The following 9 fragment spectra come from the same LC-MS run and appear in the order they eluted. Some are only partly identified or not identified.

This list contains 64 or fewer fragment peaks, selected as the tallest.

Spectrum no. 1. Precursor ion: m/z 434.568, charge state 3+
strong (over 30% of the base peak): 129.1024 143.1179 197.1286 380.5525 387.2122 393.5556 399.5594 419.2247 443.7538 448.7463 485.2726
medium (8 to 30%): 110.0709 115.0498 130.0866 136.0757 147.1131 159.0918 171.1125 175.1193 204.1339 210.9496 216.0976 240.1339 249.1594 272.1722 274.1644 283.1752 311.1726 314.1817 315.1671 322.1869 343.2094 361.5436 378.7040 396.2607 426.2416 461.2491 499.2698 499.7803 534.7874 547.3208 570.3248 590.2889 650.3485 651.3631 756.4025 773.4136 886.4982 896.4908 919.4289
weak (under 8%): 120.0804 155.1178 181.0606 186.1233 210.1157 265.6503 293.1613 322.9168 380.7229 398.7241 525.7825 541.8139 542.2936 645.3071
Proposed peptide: no peptide assigned

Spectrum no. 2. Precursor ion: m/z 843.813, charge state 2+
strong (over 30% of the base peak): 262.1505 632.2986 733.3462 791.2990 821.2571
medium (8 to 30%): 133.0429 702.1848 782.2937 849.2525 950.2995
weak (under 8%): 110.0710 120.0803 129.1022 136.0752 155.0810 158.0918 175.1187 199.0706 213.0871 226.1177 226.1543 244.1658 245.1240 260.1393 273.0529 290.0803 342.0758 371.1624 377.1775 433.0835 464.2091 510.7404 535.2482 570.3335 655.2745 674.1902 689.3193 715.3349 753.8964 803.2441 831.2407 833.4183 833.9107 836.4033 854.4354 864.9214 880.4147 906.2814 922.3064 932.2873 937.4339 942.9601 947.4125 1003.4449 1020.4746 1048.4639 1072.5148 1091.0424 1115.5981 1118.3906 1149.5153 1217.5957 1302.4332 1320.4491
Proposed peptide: not identified

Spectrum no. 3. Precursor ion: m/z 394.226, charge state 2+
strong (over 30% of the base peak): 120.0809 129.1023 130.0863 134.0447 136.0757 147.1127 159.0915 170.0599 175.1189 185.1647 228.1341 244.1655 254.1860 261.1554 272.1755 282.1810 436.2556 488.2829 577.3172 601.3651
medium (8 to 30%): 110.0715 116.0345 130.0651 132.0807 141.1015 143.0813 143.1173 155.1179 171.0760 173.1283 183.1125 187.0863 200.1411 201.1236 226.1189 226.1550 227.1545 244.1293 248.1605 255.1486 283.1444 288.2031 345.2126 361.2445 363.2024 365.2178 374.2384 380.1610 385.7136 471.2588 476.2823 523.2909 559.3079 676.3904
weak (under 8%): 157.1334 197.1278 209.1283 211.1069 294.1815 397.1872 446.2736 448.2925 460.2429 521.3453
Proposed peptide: none found

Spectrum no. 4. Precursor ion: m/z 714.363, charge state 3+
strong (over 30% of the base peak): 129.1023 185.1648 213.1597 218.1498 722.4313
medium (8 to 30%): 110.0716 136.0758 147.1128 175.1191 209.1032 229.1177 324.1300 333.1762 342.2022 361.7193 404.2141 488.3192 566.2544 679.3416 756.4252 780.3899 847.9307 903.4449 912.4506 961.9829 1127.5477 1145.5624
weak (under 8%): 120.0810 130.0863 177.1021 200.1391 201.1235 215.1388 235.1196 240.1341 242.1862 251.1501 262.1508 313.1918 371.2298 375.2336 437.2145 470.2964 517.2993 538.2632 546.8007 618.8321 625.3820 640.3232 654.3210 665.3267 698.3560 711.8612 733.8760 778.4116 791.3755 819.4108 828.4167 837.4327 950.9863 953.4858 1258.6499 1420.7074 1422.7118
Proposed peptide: unknown

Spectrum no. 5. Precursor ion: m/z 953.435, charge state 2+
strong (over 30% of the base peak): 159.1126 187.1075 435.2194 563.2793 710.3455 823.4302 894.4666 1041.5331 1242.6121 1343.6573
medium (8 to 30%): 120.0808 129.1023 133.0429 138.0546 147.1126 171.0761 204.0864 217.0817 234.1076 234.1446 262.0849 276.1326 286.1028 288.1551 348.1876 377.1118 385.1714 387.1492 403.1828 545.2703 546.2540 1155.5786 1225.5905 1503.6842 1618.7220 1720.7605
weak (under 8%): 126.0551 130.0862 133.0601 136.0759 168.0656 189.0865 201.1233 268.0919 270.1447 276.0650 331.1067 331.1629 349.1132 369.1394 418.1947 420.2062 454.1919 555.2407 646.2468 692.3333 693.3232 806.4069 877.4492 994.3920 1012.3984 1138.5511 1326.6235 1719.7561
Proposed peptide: unassigned

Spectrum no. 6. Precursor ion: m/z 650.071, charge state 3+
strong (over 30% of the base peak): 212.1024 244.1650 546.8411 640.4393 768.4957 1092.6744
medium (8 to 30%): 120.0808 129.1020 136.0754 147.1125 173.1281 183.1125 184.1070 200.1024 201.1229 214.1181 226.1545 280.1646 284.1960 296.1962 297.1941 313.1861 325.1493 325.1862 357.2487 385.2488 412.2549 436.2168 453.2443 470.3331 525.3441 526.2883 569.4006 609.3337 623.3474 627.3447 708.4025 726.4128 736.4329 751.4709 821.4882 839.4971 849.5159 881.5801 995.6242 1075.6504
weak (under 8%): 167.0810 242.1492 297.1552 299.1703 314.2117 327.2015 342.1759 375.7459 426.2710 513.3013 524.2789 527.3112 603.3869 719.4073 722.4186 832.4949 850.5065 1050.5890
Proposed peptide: no reliable match

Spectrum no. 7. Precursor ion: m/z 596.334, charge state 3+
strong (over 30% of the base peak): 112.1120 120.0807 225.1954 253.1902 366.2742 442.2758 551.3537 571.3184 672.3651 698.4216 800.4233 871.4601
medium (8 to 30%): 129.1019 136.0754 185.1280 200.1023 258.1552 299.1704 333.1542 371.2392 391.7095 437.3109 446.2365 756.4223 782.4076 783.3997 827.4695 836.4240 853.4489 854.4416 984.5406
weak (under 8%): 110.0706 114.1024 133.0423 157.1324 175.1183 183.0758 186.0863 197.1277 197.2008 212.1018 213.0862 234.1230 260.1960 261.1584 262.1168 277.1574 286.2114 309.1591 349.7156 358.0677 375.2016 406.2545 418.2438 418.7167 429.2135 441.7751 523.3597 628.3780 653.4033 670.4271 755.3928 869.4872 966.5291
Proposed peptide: no reliable match

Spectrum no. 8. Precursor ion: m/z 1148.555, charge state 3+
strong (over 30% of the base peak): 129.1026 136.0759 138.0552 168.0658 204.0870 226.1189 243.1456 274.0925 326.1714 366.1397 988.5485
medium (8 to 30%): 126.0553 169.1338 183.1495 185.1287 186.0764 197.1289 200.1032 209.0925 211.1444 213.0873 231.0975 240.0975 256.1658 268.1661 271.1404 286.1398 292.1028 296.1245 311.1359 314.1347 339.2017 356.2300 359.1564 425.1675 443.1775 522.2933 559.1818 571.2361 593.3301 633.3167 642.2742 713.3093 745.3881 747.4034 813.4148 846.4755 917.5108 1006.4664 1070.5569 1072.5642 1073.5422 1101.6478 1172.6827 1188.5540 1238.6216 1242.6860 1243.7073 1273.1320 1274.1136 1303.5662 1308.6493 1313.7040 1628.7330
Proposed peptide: none found

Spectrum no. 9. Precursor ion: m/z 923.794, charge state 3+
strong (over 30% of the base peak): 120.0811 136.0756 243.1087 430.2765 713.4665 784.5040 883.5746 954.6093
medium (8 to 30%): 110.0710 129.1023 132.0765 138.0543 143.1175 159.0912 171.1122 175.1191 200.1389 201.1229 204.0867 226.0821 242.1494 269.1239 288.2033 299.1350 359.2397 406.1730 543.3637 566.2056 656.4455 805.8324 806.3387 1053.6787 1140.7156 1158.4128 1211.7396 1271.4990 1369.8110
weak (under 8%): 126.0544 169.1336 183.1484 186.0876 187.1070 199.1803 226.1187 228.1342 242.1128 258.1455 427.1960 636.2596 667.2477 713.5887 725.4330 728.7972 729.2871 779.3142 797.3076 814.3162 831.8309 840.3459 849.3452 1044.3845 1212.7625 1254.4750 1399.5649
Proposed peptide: none found

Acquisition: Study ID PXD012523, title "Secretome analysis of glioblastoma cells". The sample was sourced from Homo sapiens. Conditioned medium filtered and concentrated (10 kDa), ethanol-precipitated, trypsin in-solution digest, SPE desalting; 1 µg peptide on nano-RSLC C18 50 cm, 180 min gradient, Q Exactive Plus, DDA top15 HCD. The sample: strain: LN308 glioblastoma cell line; material: conditioned medium (secretome); medium: serum-free DMEM; extract: ethanol-precipitated proteins, tryptic digest. Digestion was done with trypsin. Peptide fragmentation: HCD.